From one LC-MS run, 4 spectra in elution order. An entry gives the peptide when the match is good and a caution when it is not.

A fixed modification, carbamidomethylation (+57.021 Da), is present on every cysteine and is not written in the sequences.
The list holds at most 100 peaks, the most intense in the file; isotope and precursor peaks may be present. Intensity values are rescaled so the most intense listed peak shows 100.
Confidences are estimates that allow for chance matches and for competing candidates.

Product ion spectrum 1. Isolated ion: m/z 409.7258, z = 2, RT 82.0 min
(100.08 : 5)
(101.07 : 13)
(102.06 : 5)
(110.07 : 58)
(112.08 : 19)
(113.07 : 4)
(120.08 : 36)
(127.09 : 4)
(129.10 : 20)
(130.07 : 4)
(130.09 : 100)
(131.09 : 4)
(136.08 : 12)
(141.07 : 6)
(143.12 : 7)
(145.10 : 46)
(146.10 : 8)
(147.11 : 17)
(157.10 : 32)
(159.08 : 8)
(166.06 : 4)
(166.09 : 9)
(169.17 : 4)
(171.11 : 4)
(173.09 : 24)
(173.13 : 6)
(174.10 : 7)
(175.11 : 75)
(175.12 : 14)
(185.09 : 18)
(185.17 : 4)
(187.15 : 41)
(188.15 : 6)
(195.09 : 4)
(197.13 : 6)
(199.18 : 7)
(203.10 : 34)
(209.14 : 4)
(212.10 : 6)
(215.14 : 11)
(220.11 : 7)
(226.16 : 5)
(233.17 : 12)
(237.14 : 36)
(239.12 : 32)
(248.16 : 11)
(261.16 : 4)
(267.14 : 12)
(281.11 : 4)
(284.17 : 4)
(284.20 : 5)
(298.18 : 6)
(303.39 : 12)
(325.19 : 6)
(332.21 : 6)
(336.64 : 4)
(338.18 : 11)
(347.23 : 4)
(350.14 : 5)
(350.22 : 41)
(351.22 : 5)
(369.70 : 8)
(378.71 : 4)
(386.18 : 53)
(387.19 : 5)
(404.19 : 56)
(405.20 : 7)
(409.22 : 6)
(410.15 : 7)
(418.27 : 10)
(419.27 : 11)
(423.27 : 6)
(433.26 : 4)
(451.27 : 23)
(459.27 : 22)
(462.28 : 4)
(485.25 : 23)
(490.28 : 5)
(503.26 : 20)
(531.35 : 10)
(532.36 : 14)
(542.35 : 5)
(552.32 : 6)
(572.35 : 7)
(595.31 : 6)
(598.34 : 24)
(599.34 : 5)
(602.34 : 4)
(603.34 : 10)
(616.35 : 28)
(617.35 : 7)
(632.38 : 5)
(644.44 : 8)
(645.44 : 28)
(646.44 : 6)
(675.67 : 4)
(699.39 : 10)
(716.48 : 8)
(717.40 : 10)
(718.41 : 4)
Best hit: TTLVHTF
Conf.: 99%
Molecular formula: C38H59N9O11 | Bonds covered: 6 of 6 | Order taken from the database: none
Ion assignments:
y1 166.09
y2 267.14
y3 404.19
y4 503.26
y5 616.35
y6 717.40
b2 203.10
b5 552.32
y3-H2O 386.18
y4-H2O 485.25
y5-H2O 598.34
y6-H2O 699.39
b2-H2O 185.09
b3-H2O 298.18
a2 175.11
internal-VHT 338.18
internal-LVH 350.22
internal-TLVH 451.27
Imm-H 110.07
Imm-F 120.08
internal-LVH isotope 351.22
y3-H2O isotope 387.19
y3 isotope 405.20
y5-H2O isotope 599.34
y5 isotope 617.35

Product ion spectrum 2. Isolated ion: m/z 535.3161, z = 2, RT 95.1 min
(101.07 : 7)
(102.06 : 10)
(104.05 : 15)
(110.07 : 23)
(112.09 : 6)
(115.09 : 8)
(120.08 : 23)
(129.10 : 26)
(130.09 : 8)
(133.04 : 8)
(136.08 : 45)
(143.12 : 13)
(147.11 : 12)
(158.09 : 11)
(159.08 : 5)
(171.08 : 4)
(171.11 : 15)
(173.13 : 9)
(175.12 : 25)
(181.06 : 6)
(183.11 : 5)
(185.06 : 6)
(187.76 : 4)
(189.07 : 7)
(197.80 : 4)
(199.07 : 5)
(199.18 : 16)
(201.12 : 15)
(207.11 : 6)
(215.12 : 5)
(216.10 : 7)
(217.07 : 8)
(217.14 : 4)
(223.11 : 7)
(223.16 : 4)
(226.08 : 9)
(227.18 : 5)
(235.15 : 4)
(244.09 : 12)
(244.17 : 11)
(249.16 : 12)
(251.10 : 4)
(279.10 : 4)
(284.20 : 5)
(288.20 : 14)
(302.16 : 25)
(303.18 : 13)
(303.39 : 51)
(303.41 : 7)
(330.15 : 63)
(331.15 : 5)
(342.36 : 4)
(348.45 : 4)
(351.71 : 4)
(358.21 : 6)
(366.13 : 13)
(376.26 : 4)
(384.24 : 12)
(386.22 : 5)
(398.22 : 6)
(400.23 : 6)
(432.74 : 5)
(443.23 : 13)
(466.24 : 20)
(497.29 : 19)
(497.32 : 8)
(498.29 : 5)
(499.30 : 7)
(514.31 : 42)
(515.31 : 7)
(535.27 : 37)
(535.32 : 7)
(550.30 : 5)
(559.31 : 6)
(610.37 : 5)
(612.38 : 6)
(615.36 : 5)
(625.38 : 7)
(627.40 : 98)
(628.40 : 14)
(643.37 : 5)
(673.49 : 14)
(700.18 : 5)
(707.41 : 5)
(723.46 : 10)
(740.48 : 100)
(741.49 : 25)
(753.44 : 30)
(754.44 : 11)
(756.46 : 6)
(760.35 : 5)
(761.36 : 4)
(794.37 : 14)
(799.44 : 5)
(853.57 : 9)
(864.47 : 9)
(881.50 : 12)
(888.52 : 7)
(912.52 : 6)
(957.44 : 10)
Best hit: (fo)-GMIILNRPK
Conf.: 90%
Molecular formula: C47H84N14O12S | Bonds covered: 6 of 8 | Order taken from the database: G1-M2, N6-R7
Ion assignments:
y1 147.11
y2 244.17
y4 514.31
y5 627.40
y6 740.48
y7 853.57
b2 217.07
b3 330.15
b4 443.23
y1-H2O 129.10
y1-NH3 130.09
y4-NH3 497.29
y5-NH3 610.37
y6-NH3 723.46
a2 189.07
a3 302.16
precursor^2+ 535.32
internal-LNR 384.24
internal-ILNR 497.32
Imm-M 104.05
Imm-R-NH3 112.09
b3 isotope 331.15
y4-NH3 isotope 498.29
y4 isotope 515.31
y5 isotope 628.40
y6 isotope 741.49

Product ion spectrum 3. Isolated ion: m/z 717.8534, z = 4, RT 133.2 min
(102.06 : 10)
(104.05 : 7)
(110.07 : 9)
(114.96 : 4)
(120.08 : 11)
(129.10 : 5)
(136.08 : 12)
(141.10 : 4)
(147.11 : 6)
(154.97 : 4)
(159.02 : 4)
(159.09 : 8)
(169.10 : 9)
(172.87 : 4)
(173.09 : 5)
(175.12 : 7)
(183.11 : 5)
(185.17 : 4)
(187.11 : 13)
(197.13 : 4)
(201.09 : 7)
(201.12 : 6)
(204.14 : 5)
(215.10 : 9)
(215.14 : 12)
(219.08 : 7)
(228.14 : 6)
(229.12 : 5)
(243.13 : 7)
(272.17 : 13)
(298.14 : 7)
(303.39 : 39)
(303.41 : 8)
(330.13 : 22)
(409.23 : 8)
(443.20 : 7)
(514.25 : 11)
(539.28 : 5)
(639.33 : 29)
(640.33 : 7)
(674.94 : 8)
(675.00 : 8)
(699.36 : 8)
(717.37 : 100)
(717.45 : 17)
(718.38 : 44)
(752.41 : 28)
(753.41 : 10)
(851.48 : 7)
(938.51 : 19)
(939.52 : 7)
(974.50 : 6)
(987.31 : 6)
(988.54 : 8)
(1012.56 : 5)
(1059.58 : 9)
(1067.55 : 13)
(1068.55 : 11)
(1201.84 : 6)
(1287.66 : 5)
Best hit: VDDMLNVSGHLMSTAEVESVLTEHPR selected as M+2
Conf.: 85%
Molecular formula: C120H196N34O43S2 | Bonds covered: 10 of 25 | Order taken from the database: V1-D2, M4-V17, T22-E23
Ion assignments:
y1 175.12
y2 272.17
y3 409.23
y5 639.33
y6 752.41
y7 851.48
y8 938.51
y9 1067.55
b2 215.10
b3 330.13
a2 187.11
Imm-E 102.06
Imm-M 104.05
Imm-H 110.07
y5 isotope 640.33
y6 isotope 753.41
y8 isotope 939.52
y9 isotope 1068.55

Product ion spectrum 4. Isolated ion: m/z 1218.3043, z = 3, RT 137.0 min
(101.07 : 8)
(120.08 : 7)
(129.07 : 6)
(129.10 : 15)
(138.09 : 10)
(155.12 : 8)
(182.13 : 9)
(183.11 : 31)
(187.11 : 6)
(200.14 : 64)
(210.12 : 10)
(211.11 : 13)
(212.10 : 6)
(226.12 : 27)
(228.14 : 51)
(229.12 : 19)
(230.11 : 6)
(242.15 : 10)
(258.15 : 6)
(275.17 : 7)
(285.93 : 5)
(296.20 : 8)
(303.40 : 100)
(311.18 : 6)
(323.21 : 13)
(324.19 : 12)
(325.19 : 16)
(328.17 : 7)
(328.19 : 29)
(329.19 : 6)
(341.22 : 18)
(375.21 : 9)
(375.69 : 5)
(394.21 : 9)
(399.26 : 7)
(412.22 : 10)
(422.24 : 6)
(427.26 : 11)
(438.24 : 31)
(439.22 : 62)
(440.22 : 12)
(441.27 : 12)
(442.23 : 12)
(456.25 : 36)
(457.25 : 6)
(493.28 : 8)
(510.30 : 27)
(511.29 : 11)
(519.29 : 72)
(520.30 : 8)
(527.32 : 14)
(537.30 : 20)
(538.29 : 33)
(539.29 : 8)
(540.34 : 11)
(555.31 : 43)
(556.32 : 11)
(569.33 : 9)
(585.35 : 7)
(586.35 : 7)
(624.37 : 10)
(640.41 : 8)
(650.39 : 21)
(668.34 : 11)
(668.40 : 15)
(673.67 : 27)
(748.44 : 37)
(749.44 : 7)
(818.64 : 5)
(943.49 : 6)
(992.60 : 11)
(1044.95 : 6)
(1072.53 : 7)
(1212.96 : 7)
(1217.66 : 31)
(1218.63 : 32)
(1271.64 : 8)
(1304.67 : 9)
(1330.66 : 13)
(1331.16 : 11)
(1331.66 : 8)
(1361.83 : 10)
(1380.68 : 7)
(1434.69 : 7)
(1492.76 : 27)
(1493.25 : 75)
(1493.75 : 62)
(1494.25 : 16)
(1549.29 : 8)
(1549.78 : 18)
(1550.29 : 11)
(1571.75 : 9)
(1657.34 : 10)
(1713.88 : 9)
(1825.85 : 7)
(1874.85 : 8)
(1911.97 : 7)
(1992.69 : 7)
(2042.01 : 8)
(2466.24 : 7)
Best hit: QVLDVLPQVSVISMTMPNKHYFNFDTKPFQK selected as M+1
Conf.: 75%
Also possible: QVLDVLPQVSVISMTMPN(deam)KHYFNFDTKPFQK (prob. 20%)
Either deamidation, or the instrument picked a heavier isotope.
Ion assignments (first sequence):
y2 275.17
y2^2+ 138.09
y3 422.24
y4 519.29
y5^2+ 324.19
y6 748.44
y10 1271.64
y11 1434.69
y12 1571.75
y16 2042.01
y22^2+ 1330.66
y25^2+ 1492.76
y26^2+ 1549.29
b2 228.14
b3 341.22
b4 456.25
b5 555.31
b6 668.40
y1-H2O 129.10
y2-NH3 258.15
b2-H2O 210.12
b2-NH3 211.11
b3-H2O 323.21
b4-H2O 438.24
b4-NH3 439.22
b5-H2O 537.30
b5-NH3 538.29
b6-H2O 650.39
a1 101.07
a2 200.14
a5 527.32
a6 640.41
internal-VS 187.11
internal-PN 212.10
internal-PQ 226.12
internal-LD 229.12
internal-PQV 325.19
internal-VLD 328.19
internal-VSVI 399.26
internal-PQVS 412.22
internal-VLDV 427.26
internal-LDVL 441.27
internal-DTKP 442.23
internal-PQVSV 511.29
internal-PQVSVI 624.37
Imm-F 120.08
internal-VLD isotope 329.19
b4-NH3 isotope 440.22
b4 isotope 457.25
y4 isotope 520.30
b5-NH3 isotope 539.29
b5 isotope 556.32
y6 isotope 749.44
y22^2+ isotope 1331.16
y22^2+ 2nd isotope 1331.66
y25^2+ isotope 1493.25
y25^2+ 2nd isotope 1493.75
y25^2+ 3rd isotope 1494.25
y26^2+ isotope 1549.78
y26^2+ 2nd isotope 1550.29

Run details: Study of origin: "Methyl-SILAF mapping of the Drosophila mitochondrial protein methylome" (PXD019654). The sample was obtained from Drosophila melanogaster. Larvae grown on holidic food with light or isotope-labelled serine; total larval proteins reduced, alkylated, trypsin-digested, desalted on C18; LC-MS/MS on Q Exactive HF. Proteolytic enzyme: trypsin. Precursor fragmentation: HCD.